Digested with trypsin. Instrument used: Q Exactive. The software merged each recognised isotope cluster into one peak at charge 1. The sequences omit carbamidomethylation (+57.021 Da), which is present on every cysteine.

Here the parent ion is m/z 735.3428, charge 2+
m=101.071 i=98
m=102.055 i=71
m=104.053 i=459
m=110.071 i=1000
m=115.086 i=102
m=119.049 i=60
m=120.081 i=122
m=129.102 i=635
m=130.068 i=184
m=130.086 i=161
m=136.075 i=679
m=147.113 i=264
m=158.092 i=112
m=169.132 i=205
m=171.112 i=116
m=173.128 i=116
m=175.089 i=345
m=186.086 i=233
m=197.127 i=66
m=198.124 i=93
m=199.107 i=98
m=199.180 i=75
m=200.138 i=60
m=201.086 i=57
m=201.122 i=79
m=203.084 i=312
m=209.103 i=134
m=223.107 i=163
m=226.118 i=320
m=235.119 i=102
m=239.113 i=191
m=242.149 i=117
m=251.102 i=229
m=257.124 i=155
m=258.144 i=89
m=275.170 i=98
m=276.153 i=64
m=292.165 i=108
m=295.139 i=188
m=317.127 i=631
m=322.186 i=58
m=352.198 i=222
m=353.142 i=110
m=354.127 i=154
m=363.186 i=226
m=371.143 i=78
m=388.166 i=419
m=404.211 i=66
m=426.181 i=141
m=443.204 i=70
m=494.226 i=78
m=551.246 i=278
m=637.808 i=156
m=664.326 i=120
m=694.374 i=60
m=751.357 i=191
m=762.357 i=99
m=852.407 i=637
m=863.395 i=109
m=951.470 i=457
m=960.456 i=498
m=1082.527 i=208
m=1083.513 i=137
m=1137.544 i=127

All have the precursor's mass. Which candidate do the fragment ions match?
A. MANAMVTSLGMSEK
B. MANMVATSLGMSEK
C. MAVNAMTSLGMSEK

A, i.e. MANAMVTSLGMSEK. Tally of matched b and y ions: 13 for A, 10 for B and 9 for C.

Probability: 99%
Peak labels:
immonium E: 102.055
immonium M: 104.053
y1-H2O: 129.102
y1-NH3: 130.086
y1: 147.113
a2: 175.089
b2: 203.084
int. ANA: 257.124
y2-H2O: 258.144
y2: 276.153
b3: 317.127
y3: 363.186
b4-NH3: 371.143
b4: 388.166
y4: 494.226
y5: 551.246
y6: 664.326
y7: 751.357
y8: 852.407
y9: 951.470
y10: 1082.527